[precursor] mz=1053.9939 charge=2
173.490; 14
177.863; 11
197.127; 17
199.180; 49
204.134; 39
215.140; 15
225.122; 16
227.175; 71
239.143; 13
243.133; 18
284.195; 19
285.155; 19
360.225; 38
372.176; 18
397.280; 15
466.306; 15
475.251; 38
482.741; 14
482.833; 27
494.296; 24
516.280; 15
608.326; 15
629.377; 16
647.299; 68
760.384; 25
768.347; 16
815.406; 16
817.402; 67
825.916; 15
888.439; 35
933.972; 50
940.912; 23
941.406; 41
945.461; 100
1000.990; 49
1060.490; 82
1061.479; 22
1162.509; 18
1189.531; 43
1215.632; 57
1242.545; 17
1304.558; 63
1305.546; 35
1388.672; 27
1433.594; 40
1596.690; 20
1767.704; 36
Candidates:
1. LLIGNYEDEDGAGLGDDGVGK (prob. 99%)
Modified residues: none
Molecular formula: C89H139N23O36
Precursor error: -1.0 ppm
Explained intensity: 63%
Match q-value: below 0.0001
Peak annotations: 199.180 = a2; 204.134 = y2; 227.175 = b2; 284.195 = int LIG; 285.155 = int IGN; 360.225 = y4; 397.280 = b4; 475.251 = y5; 494.296 = b5-NH3; 647.299 = y7; 760.384 = y8; 817.402 = y9; 888.439 = y10; 940.912 = y19^2; 941.406 = y19^2 iso1; 945.461 = y11; 1060.490 = y12; 1162.509 = b10; 1189.531 = y13; 1304.558 = y14; 1433.594 = y15; 1767.704 = y18

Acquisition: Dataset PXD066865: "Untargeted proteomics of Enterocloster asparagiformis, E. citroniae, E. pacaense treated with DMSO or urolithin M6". Conditions of this sample: material: cell lysate; treatment: vehicle (DMSO); time: 4 h. Cleaved with trypsin. Instrument | Orbitrap Fusion.